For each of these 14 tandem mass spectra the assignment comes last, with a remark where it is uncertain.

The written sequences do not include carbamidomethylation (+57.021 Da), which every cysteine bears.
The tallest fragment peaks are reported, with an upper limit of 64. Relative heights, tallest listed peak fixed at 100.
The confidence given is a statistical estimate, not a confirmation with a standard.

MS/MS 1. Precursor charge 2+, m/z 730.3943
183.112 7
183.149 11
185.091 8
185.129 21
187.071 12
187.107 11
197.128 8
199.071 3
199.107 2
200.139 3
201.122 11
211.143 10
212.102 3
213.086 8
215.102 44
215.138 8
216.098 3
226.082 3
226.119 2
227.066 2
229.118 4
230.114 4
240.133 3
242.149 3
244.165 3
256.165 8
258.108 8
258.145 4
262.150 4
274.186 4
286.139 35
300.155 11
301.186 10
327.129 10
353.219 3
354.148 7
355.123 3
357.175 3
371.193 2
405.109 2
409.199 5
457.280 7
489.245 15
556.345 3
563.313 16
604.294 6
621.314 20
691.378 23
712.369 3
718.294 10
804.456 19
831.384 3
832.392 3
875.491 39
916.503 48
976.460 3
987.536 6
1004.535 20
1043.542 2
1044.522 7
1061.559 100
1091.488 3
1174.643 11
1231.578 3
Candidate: VDALGEALQTTVSR (0.99)
Peak annotations:
- 1061.559: y10+
- 215.102: b2+
- 875.491: y8+
- 286.139: b3+
- 691.378: y6+
- 185.129: AL internal
- 1004.535: y9+
- 804.456: y7+
- 563.313: y5+
- 187.071: DA internal
- 1174.643: y11+
- 187.107: a2+
- 201.122: TV internal
- 300.155: DAL internal
- 258.108: GEA internal
- 183.112: TV-H2O internal
- 1044.522: y10-NH3+
- 258.145: a3+
- 230.114: QT internal
- 262.150: y2+
- 242.149: LQ internal
- 357.175: DALG internal
- 212.102: QT-H2O internal
- 1043.542: y10-H2O+
- 371.193: ALGE internal

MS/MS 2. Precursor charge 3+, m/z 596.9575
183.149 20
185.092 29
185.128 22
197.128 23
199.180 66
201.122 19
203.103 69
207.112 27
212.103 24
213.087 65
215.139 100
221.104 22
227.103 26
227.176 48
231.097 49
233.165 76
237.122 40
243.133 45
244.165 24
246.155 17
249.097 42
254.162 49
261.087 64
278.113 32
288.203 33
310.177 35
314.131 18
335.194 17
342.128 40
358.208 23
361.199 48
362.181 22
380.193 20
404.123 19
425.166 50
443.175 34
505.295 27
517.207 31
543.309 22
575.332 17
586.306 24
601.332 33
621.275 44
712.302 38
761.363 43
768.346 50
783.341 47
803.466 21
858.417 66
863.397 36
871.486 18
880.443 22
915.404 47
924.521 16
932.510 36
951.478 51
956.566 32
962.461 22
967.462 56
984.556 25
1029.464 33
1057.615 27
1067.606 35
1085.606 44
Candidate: ICNEILTSPCSPEIR (0.90)
Peak annotations:
- 858.417: y7+
- 761.363: y6+
- 601.332: y5+
- 1029.464: y9-NH3+
- 288.203: y2+
- 517.207: b4+

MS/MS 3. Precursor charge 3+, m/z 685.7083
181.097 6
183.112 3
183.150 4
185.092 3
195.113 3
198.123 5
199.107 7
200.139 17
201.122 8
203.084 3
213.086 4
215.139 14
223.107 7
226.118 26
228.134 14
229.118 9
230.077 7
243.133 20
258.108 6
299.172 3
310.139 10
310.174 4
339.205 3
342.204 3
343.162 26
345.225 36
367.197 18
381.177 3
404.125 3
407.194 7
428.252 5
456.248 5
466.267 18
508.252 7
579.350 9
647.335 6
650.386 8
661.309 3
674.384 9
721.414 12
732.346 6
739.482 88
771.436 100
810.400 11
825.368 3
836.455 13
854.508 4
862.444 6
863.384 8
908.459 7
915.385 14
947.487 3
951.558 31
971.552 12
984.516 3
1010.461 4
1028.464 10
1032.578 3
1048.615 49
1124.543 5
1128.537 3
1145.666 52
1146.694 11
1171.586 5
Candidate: SLKPGALSNSESIPTIDGLR (0.90)
Peak annotations:
- 771.436: y7+
- 345.225: y3+
- 226.118: PGA internal
- 466.267: b5-NH3+
- 971.552: y9+
- 674.384: y6+
- 650.386: b7-NH3+
- 201.122: b2+
- 1171.586: b12+
- 183.112: b2-H2O+
- 339.205: PGAL internal

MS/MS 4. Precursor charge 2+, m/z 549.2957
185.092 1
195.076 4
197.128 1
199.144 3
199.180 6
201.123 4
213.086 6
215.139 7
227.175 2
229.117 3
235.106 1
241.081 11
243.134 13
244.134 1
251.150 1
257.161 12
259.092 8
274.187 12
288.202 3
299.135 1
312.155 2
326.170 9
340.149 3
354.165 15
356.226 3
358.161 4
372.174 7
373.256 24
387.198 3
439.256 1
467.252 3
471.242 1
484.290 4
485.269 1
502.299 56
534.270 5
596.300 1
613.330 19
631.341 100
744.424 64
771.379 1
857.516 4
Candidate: (pyro)-QEILEEVVR (0.99)
Peak annotations:
- 631.341: y5+
- 744.424: y6+
- 502.299: y4+
- 373.256: y3+
- 613.330: y5-H2O+
- 354.165: b3+
- 243.134: EI internal
- 274.187: y2+
- 257.161: y2-NH3+
- 241.081: b2+
- 326.170: a3+
- 259.092: EE internal
- 215.139: EI-CO internal
- 372.174: LEE internal
- 199.180: IL-CO internal
- 213.086: a2+
- 484.290: y4-H2O+
- 857.516: y7+
- 358.161: EEV internal
- 201.123: EV-CO internal
- 467.252: b4+
- 356.226: y3-NH3+
- 229.117: EV internal
- 199.144: VV internal
- 340.149: EEV-H2O internal
- 227.175: IL internal
- 439.256: a4+
- 485.269: y4-NH3+
- 471.242: LEEV internal

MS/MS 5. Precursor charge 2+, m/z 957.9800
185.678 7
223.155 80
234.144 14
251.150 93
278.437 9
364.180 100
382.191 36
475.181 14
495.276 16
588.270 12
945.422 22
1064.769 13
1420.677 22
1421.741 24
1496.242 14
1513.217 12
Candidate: HLMLPDFDLLEDIESK (0.90)
Peak annotations:
- 364.180: b3-H2O+
- 251.150: b2+
- 223.155: a2+
- 382.191: b3+
- 1420.677: y12+
- 495.276: b4+
- 475.181: PDFD internal
- 234.144: y2+
- 588.270: PDFDL internal

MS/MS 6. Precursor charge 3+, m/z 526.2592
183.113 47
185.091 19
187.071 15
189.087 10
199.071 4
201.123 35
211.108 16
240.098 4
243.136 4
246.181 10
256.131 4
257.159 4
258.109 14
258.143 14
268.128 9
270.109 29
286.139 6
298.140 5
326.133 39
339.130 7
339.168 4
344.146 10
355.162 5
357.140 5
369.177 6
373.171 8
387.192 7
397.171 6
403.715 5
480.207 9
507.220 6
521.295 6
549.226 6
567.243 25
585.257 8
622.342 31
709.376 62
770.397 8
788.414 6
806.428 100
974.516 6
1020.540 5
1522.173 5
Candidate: EVDATSPAPSTSSTVK (0.90)
Peak annotations:
- 806.428: y8+
- 709.376: y7+
- 326.133: b3-H2O+
- 201.123: a2+
- 622.342: y6+
- 185.091: SP internal
- 211.108: b2-H2O+
- 187.071: DA internal
- 189.087: TS internal
- 344.146: b3+
- 246.181: y2+
- 585.257: b6-H2O+
- 373.171: PSTS internal
- 521.295: y5+
- 397.171: b4-H2O+
- 286.139: VDA internal
- 788.414: y8-H2O+
- 974.516: y10+
- 403.715: y8++
- 256.131: SPA internal

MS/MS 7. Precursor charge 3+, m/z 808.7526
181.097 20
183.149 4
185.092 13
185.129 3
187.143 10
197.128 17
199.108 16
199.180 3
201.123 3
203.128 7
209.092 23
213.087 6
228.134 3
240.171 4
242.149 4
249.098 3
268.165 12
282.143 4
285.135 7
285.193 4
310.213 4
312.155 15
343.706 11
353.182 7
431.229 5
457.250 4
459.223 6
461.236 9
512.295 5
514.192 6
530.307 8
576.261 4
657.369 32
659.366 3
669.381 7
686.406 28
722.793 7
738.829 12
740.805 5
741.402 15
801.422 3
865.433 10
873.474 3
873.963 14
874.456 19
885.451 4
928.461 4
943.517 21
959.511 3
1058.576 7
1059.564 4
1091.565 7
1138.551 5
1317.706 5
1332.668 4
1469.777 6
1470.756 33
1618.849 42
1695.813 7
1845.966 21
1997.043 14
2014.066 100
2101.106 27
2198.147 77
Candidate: EPPSPAVQHFTFALTDLAGNRR (0.90)
Peak annotations:
- 2014.066: y18+
- 2198.147: y20+
- 1618.849: y14+
- 686.406: y6+
- 2101.106: y19+
- 209.092: b2-H2O+
- 1845.966: y16+
- 199.108: a2+
- 741.402: y13++
- 873.963: y15++
- 1997.043: y18-NH3+
- 185.092: PS internal
- 268.165: PAV internal
- 343.706: y6++
- 865.433: y15-NH3++
- 353.182: PSPA internal
- 669.381: y6-NH3+
- 285.135: HF internal
- 1317.706: y12-NH3+
- 885.451: y8-NH3+
- 242.149: LAG internal
- 282.143: PPS internal
- 185.129: AL internal
- 228.134: VQ internal
- 801.422: y7+

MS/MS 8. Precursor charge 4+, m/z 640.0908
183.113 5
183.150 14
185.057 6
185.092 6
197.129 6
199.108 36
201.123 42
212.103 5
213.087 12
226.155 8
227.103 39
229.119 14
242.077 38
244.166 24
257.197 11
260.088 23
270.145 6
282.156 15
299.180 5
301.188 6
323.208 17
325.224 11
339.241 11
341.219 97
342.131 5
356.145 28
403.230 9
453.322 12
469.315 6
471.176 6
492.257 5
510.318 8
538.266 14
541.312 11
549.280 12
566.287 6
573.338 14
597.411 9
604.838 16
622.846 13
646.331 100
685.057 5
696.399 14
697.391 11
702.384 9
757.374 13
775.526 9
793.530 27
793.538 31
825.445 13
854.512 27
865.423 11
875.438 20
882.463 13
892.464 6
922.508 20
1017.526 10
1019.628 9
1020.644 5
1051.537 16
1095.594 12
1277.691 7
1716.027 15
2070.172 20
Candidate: GSDLDPEEPIKVEEPEPVKKPPK (0.90)
Peak annotations:
- 341.219: y3+
- 242.077: b3-H2O+
- 356.145: PEE internal
- 793.530: y7+
- 244.166: y2+
- 260.088: b3+
- 323.208: y3-H2O+
- 696.399: PIKVEE internal
- 453.322: PVKK internal
- 339.241: PIK internal
- 325.224: PVK internal
- 597.411: y5+
- 1019.628: y9+
- 226.155: y2-H2O+
- 510.318: y9++
- 469.315: y4+
- 566.287: PEEPI internal
- 471.176: DPEE internal
- 342.131: DPE internal

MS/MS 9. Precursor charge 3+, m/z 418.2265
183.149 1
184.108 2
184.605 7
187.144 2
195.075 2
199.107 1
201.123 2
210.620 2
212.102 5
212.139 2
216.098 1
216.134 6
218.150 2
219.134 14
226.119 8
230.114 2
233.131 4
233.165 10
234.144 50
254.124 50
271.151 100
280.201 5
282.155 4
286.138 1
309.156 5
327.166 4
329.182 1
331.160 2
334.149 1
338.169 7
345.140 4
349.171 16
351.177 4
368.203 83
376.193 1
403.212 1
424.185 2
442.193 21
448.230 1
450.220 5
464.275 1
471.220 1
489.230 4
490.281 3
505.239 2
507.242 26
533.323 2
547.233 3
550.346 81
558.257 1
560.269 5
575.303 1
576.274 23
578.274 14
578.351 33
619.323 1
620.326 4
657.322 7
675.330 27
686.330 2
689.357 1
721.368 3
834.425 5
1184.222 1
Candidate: FDIELGRGAFK (0.30)
Peak annotations:
- 578.351: y5+
- 675.330: b6+
- 657.322: b6-H2O+
- 505.239: b4+
- 376.193: b3+

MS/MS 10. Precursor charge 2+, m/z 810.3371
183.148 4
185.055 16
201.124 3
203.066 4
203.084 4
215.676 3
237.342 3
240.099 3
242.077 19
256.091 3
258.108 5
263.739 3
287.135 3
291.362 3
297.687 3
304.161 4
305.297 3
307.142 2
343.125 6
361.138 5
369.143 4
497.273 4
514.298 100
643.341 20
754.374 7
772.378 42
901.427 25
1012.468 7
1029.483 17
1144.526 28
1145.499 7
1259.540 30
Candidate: DSGTDDQEEEPLER (0.99)
Peak annotations:
- 514.298: y4+
- 772.378: y6+
- 1259.540: y10+
- 1144.526: y9+
- 901.427: y7+
- 643.341: y5+
- 242.077: b3-H2O+
- 1029.483: y8+
- 185.055: b2-H2O+
- 1012.468: y8-NH3+
- 754.374: y6-H2O+
- 343.125: b4-H2O+
- 361.138: b4+
- 258.108: QE internal
- 203.066: b2+
- 497.273: y4-NH3+
- 304.161: y2+
- 240.099: QE-H2O internal
- 287.135: y2-NH3+

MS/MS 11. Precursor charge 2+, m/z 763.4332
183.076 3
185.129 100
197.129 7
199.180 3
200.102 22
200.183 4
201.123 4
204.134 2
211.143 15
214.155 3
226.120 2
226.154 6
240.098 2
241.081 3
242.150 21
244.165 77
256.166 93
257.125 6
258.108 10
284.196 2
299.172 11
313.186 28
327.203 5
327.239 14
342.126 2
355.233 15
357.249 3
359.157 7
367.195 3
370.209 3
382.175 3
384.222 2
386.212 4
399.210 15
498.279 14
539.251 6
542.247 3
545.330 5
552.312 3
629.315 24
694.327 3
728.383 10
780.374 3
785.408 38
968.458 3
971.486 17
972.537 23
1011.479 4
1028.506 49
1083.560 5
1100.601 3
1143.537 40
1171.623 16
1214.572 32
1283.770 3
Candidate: LAAVAQGLQETSIPK (0.99)
Peak annotations:
- 185.129: b2+
- 256.166: b3+
- 244.165: y2+
- 785.408: y7-NH3+
- 313.186: AAVA internal
- 972.537: y9+
- 200.102: AQ internal
- 242.150: LQ internal
- 1171.623: y11+
- 211.143: IP internal
- 355.233: b4+
- 327.239: a4+
- 299.172: VAQ internal
- 258.108: QE internal
- 359.157: QET internal
- 226.154: y2-H2O+
- 257.125: AQG internal
- 545.330: y5+
- 1083.560: y10-NH3+
- 201.123: SI internal
- 214.155: LQ-CO internal
- 1100.601: y10+
- 370.209: AVAQ internal
- 357.249: y3+
- 240.098: QE-H2O internal

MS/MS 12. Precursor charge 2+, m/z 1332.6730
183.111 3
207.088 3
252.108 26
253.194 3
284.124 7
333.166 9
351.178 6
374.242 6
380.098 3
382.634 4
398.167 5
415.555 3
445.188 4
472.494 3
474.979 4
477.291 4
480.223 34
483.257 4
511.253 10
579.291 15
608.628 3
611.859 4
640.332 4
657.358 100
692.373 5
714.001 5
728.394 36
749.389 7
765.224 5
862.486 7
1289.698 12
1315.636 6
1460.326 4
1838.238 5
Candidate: HNVEVLGILSDDVETDTVAPGENLK (0.90)
Peak annotations:
- 657.358: y6+
- 728.394: y7+
- 480.223: b4+
- 252.108: b2+
- 579.291: b5+
- 511.253: PGENL internal
- 333.166: b3-H2O+
- 284.124: PGE internal
- 749.389: b7+
- 862.486: b8+
- 374.242: y3+
- 351.178: b3+
- 692.373: b6+
- 398.167: PGEN internal
- 640.332: y6-NH3+

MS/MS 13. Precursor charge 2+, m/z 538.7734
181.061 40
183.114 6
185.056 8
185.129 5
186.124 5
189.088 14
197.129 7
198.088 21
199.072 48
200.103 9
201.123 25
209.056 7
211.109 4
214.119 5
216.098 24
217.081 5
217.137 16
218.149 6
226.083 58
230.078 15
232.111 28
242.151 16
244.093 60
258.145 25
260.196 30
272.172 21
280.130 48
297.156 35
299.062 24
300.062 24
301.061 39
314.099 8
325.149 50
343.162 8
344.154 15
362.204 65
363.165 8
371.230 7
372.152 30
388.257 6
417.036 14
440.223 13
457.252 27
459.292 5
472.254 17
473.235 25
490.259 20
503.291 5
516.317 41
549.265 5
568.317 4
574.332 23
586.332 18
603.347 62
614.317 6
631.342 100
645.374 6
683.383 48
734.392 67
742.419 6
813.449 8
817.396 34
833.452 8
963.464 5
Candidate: ENVMLQSQK (0.99)
Peak annotations:
- 734.392: y6+
- 362.204: y3+
- 603.347: y5+
- 244.093: b2+
- 226.083: b2-H2O+
- 325.149: b3-H2O+
- 258.145: y2-NH3+
- 473.235: y4-NH3+
- 216.098: a2+
- 490.259: y4+
- 472.254: y4-H2O+
- 344.154: QSQ internal
- 833.452: y7+
- 343.162: b3+

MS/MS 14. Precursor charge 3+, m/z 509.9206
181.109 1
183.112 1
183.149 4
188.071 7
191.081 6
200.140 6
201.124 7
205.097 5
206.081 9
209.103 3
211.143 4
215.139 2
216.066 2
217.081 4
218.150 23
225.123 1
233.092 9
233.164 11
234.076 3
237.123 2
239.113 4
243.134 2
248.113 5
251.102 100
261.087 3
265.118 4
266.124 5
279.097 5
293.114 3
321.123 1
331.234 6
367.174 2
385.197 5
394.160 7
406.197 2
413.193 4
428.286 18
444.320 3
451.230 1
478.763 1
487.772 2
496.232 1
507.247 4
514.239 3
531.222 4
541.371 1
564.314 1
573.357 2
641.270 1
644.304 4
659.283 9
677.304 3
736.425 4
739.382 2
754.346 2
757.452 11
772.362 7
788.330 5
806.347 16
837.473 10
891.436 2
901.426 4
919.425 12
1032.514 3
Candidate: DYFGAHTYELLAK (0.90)
Peak annotations:
- 251.102: a2+
- 218.150: y2+
- 837.473: y7+
- 201.124: y2-NH3+
- 394.160: TYE internal
- 200.140: y2-H2O+
- 331.234: y3+
- 205.097: FG internal
- 266.124: GAH internal
- 279.097: b2+
- 239.113: HT internal
- 736.425: y6+
- 531.222: HTYE internal
- 413.193: FGAH internal
- 507.247: TYEL internal
- 265.118: TY internal
- 261.087: b2-H2O+
- 293.114: YE internal
- 209.103: AH internal
- 444.320: y4+
- 237.123: TY-CO internal
- 406.197: YEL internal
- 487.772: y8++
- 367.174: GAHT internal
- 573.357: y5+
- 243.134: EL internal
- 215.139: EL-CO internal
- 478.763: y8-H2O++
- 181.109: AH-CO internal
- 225.123: EL-H2O internal

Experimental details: In terms of species, the sample is from Homo sapiens. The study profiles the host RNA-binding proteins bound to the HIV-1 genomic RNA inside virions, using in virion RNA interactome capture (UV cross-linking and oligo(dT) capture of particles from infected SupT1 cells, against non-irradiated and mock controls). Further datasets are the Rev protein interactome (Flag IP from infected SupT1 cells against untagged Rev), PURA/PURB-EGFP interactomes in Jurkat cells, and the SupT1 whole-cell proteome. The enzyme used for digestion was trypsin. Spectra from Q Exactive. Where isotope peaks gave a fragment's charge, it was converted to its singly charged m/z.